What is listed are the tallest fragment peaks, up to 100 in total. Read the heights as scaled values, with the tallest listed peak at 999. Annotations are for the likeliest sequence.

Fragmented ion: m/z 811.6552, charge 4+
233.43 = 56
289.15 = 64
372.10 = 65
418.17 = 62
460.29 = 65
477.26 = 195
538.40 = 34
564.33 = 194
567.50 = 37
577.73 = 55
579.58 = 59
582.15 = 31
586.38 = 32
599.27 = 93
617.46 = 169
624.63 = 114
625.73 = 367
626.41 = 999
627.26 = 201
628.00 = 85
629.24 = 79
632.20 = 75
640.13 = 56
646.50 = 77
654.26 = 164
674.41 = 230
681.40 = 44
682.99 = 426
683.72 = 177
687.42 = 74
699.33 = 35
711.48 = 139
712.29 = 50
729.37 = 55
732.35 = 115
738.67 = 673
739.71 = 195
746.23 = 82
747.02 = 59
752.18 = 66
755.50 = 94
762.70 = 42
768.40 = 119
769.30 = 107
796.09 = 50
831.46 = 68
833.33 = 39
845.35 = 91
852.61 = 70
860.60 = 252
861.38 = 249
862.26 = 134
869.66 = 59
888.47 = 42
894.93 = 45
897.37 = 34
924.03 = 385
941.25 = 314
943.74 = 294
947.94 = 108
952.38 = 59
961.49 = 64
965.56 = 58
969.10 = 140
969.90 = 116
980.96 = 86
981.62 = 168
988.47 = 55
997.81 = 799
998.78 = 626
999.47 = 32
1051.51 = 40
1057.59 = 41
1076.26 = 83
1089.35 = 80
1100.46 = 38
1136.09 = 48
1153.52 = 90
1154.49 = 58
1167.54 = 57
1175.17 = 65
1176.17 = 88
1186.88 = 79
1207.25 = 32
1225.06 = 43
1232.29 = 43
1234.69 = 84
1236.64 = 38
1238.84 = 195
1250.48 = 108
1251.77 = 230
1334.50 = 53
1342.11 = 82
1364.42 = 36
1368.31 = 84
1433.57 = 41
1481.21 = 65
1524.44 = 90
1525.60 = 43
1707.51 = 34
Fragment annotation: 289.15 y2 | 418.17 b1 | 460.29 y4-NH3 | 477.26 y4 | 538.40 b4^2 | 564.33 y5 | 624.63 b6^2 | 625.73 y11^2 | 654.26 y12^2 | 682.99 y13^2 | 711.48 y6 | 712.29 y6 13C | 738.67 b8^2 | 768.40 y7 | 860.60 b10^2 | 969.10 b12^2 | 997.81 b13^2 | 1153.52 y10 | 1154.49 y10 13C | 1238.84 b17^2 | 1250.48 y11 | 1524.44 y14 | 1525.60 y14 13C
What it could be:
1) [TMTpro]-LPQK[TMTpro]GDVEMLC[Carbamidomethyl]GGPPC[Carbamidomethyl]QGFSGMNR - 0.99
PTMs: a TMTpro tag on the N-terminus, a TMTpro tag on K4, carbamidomethylation on C11 and carbamidomethylation on C16
Formula: C125[13C]14H225N35[15N]4O41S4
Monoisotopic mass: 3242.5954 Da
Precursor mass error: -1.1 ppm
Share of listed intensity explained: 35%
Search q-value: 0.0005
From protein: DNA (cytosine-5)-methyltransferase 1 (DNMT1, P26358)
Species: Homo sapiens

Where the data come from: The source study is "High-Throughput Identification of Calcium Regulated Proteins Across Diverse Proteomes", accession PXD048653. Species: Homo sapiens. Recorded for this sample: strain: HEK293T; material: cell lysate, soluble fraction after heating; treatment: thermal gradient 42-62 °C (PISA); fraction: 2. The proteins were cleaved with trypsin. Acquisition details: instrument Orbitrap Eclipse, fragmentation CID. The fragment scans are low resolution (about ±0.5 m/z).